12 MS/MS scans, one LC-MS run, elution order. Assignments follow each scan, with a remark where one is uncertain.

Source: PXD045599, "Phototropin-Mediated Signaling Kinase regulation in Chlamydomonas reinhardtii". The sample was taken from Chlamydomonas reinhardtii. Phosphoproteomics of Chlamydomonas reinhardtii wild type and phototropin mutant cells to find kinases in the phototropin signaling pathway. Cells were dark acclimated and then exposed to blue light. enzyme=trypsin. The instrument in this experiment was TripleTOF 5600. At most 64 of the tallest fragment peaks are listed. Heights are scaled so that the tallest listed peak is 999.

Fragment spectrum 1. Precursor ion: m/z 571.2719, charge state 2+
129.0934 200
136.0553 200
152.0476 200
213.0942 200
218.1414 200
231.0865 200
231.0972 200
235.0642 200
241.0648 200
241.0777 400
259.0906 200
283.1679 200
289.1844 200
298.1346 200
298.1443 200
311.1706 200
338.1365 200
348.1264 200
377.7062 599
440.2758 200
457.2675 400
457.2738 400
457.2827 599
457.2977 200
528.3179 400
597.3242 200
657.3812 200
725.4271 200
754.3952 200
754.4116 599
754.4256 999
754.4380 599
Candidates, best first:
1. EEEPEAPAAAK | 85%
Calculated mass: 1140.5299 Da; Share of listed intensity explained: 33%; Backbone bonds with an ion: 5 of 10; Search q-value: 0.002; From protein: Uncharacterized protein (CHLRE_11g478800v5, A0A2K3D8I4)
Matched peaks:
289.1844 → y3+
457.2738 → y5+
528.3179 → y6+
754.4116 → y8+
377.7062 → y8++
259.0906 → b2+
241.0777 → b2-H2O+
231.0972 → a2+
311.1706 → int. APAA

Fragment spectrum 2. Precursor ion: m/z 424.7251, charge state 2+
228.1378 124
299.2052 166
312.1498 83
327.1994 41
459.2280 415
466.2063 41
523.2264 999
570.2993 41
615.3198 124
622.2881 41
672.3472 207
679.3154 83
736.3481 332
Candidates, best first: no peptide assigned

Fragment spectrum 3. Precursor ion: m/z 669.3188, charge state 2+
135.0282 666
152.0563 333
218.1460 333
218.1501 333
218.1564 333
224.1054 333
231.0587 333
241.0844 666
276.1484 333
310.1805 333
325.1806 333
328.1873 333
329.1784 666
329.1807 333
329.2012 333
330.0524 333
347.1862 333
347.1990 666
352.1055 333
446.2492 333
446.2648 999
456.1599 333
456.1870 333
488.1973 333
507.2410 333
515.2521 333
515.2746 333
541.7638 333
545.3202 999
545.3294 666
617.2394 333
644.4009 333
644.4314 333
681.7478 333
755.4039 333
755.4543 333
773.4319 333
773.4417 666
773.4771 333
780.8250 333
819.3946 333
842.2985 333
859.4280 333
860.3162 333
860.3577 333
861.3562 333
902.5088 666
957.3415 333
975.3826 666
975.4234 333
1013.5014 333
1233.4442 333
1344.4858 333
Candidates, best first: no peptide assigned

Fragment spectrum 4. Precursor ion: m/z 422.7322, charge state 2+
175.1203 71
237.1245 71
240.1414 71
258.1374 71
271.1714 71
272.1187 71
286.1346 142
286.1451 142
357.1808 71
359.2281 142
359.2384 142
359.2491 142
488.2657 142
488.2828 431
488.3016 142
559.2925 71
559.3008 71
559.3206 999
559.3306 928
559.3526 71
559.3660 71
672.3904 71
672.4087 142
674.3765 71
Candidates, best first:
1. DGLAEALR | 90%
Calculated mass: 843.4450 Da; Share of listed intensity explained: 47%; Backbone bonds with an ion: 5 of 7; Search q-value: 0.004
Matched peaks:
175.1203 → y1+
359.2384 → y3+
488.2828 → y4+
559.3206 → y5+
672.4087 → y6+
286.1346 → b3+
357.1808 → b4+
271.1714 → y2-NH3+

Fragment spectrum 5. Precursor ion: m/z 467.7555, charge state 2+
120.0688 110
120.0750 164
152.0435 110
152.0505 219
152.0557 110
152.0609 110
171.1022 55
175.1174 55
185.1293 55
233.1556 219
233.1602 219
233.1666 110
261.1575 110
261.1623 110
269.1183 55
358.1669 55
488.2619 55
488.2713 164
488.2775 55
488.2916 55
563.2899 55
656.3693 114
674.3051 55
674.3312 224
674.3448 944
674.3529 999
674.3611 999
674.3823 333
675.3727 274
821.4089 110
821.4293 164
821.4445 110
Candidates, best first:
1. LFHYLNK | 25%
2. LFELEQR | 5%
More than one peptide fits the precursor and some of the fragments.
Matched peaks for the first candidate:
821.4293 → y6+
261.1575 → b2+
674.3611 → b5+
233.1666 → a2+

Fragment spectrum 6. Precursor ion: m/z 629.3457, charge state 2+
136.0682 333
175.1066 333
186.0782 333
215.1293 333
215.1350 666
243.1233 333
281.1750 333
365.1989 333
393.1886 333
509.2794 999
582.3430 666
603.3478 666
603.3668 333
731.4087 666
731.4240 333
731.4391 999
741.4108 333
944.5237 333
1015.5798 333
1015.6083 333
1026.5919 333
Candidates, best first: no peptide assigned

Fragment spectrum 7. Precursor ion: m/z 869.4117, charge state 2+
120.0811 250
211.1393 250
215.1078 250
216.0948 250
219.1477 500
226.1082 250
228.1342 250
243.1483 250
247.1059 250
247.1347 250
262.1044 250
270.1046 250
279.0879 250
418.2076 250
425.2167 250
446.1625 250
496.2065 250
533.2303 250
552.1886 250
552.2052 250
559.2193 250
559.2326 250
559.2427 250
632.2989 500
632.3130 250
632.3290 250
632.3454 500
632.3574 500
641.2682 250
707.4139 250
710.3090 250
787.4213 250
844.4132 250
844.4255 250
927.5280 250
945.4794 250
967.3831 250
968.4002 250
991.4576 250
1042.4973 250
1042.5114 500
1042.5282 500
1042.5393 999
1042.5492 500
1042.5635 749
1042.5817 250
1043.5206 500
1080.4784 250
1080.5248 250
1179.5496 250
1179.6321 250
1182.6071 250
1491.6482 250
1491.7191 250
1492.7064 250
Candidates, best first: none found

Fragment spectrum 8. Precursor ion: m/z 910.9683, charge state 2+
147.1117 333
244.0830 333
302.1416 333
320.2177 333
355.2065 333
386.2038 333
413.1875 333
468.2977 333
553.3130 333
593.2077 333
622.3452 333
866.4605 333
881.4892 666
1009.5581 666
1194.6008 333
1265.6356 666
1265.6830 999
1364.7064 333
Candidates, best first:
1. AAADGAVANAQGAVTSFATK | 90%
Calculated mass: 1819.9064 Da; Share of listed intensity explained: 22%; Backbone bonds with an ion: 4 of 19; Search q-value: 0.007; From protein: ADP-ribosylglycohydrolase (CHLRE_11g477950v5, A0A2K3D8I0)
Matched peaks:
147.1117 → y1+
1194.6008 → y12+
1265.6356 → y13+
1364.7064 → y14+

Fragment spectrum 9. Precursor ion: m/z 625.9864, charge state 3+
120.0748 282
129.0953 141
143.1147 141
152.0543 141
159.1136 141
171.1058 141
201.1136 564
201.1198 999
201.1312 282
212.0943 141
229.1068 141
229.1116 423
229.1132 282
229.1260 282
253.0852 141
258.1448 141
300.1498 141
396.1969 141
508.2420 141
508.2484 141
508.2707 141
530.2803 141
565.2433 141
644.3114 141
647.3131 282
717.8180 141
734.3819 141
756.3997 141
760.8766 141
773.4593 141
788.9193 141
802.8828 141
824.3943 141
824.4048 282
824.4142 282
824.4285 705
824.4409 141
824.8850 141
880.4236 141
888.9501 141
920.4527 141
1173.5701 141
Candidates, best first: unknown

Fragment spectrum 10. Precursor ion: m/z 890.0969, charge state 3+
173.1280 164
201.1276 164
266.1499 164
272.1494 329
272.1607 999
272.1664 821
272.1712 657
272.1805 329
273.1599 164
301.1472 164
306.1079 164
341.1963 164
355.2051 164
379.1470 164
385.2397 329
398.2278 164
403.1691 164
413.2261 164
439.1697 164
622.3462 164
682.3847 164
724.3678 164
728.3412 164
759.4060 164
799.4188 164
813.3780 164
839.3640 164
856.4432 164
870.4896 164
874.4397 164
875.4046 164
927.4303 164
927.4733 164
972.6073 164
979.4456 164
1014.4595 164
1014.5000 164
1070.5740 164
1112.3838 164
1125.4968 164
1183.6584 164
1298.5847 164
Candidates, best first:
1. SLALPTGM(ox)PSVLAGGSTSADNTNAS(ph)PR | 90%
Calculated mass: 2667.2211 Da; Share of listed intensity explained: 35%; Backbone bonds with an ion: 6 of 26; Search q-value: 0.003; From protein: NSG17 protein (NSG17, Q65Z16)
Matched peaks:
272.1712 → y2+
439.1697 → y3+
272.1607 → b3+
385.2397 → b4+
1070.5740 → b11+
1183.6584 → b12+
341.1963 → y3-H3PO4+
927.4303 → y9-H3PO4+
1014.4595 → y10-H3PO4+
622.3462 → b7-H2O+
173.1280 → a2+

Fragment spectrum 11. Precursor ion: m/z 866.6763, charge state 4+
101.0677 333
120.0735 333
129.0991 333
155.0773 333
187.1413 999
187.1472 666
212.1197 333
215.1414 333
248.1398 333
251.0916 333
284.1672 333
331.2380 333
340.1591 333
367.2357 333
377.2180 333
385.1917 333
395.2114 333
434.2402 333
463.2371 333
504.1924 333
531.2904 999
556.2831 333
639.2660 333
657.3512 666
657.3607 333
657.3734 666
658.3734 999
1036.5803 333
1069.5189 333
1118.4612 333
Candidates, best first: unassigned

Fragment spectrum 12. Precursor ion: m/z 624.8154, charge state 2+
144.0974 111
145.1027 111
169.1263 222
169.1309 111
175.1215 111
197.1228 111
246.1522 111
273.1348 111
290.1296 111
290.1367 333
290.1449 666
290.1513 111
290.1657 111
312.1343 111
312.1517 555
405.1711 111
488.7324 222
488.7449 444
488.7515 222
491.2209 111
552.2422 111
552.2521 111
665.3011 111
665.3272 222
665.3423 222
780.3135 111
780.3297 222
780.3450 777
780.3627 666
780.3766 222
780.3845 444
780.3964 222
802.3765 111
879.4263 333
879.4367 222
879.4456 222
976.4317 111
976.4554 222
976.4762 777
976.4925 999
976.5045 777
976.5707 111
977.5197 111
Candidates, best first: no confident match